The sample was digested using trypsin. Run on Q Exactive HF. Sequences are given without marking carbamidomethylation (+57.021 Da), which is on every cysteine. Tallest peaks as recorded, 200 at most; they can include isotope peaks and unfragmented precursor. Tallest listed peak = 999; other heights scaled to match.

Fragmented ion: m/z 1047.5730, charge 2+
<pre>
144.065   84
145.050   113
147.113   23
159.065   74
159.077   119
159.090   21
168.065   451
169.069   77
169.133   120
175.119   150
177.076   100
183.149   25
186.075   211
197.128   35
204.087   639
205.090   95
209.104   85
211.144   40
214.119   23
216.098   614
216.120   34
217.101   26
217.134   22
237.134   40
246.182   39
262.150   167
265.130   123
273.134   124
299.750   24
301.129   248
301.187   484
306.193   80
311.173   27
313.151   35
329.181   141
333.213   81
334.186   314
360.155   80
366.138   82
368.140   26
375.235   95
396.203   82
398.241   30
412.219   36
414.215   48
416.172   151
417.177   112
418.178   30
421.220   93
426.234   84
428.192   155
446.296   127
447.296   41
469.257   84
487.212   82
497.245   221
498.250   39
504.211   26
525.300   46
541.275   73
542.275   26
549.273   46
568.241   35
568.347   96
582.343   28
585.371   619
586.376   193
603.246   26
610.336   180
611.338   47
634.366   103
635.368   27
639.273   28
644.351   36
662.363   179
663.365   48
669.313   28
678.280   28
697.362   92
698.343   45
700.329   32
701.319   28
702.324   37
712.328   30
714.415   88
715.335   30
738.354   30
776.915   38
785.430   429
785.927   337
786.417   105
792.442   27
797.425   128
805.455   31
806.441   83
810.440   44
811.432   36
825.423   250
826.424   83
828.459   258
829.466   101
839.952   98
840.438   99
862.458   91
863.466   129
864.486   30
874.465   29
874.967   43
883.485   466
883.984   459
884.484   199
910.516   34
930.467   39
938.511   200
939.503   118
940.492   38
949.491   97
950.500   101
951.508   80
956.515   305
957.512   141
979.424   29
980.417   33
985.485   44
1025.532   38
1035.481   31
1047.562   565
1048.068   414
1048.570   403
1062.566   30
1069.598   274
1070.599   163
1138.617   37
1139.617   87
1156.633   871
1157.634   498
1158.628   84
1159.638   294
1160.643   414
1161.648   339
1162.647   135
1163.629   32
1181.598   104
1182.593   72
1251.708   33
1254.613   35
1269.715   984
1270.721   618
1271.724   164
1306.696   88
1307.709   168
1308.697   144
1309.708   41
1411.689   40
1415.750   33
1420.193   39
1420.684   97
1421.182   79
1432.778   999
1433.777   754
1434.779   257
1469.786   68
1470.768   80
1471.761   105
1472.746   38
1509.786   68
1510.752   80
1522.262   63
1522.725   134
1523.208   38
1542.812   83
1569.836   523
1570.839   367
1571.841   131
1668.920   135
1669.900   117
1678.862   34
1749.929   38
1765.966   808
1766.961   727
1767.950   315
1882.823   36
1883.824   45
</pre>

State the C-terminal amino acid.
The residue is arginine (R).

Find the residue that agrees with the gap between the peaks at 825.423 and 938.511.
That is a gap of 113.088, so it matches leucine or isoleucine (L/I) (residue mass 113.084).

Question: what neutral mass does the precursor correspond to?
Take the m/z, subtract 1.00728, multiply what remains by 2, and you get 2093.131 Da.

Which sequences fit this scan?
- SAGIPVHYLSLQNEPLLSR (prob. 0.99)

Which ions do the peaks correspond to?
175.119: y1
262.150: y2
375.235: y3
585.371: y5
714.415: y6
828.459: y7
956.515: y8
1069.598: y9
1156.633: y10
1269.715: y11
1432.778: y12
1569.836: y13
785.430: y13^2
1668.920: y14
1765.966: y15
883.485: y15^2
159.077: b2
216.098: b3
329.181: b4
426.234: b5
525.300: b6
662.363: b7
825.423: b8
938.511: b9
1025.532: b10
1138.617: b11
1509.786: b14
568.347: y5-17
810.440: y7-18
811.432: y7-17
1139.617: y10-17
1251.708: y11-18
1415.750: y12-17
776.915: y13-17^2
874.967: y15-17^2
311.173: b4-18
644.351: b7-18
301.187: a4
398.241: a5
634.366: a7
797.425: a8
910.516: a9
169.133: internal PV-28
183.149: internal IP-28
197.128: internal PV
211.144: internal IP
237.134: internal VH
273.134: internal HY-28
301.129: internal HY
334.186: internal PVH
414.215: internal HYL
610.336: internal PVHYL
697.362: internal PVHYLS
217.101: b3+i
586.376: y5+i
611.338: internal PVHYL+i
635.368: a7+i
663.365: b7+i
785.927: y13^2+i
826.424: b8+i
829.466: y7+i
883.984: y15^2+i
884.484: y15^2+2i
957.512: y8+i
1070.599: y9+i
1157.634: y10+i
1158.628: y10+2i
1270.721: y11+i
1271.724: y11+2i
1433.777: y12+i
1434.779: y12+2i
1570.839: y13+i
1571.841: y13+2i
1766.961: y15+i
1767.950: y15+2i

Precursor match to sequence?
Against the calculated m/z of 1047.5707, the error is +2.2 ppm.